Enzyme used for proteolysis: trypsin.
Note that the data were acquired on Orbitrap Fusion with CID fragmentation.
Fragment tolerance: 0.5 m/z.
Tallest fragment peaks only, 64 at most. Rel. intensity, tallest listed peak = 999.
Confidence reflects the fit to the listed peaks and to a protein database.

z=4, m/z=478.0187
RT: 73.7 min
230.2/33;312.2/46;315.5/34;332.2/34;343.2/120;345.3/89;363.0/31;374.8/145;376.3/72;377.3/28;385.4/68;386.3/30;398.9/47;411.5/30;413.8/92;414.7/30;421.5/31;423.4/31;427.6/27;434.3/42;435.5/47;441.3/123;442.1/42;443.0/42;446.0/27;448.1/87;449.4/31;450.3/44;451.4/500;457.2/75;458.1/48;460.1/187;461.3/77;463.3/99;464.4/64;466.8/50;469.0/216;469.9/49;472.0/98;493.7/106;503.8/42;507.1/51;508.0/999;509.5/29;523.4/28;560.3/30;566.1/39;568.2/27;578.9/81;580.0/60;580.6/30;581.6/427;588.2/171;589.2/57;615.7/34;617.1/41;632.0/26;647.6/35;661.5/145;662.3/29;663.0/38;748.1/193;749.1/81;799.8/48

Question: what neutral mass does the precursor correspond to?
Multiplying (m/z − 1.00728) by 4 gives a neutral mass of 1908.046 Da.

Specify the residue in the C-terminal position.
It is arginine (R).

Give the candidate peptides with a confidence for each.
[TMT6plex]-K[TMT6plex]VTNLFC[Carbamidomethyl]FEHR
Match probability: 0.99

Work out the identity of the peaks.
312.2 is y2 | 374.8 is y5++ | 441.3 is y3 | 442.1 is y3 isotope | 448.1 is y6++ | 451.4 is b4++ | 508.0 is b5++ | 581.6 is b6++ | 588.2 is y4 | 589.2 is y4 isotope | 661.5 is b7++ | 748.1 is y5 | 749.1 is y5 isotope

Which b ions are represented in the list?
b4, b5, b6 and b7.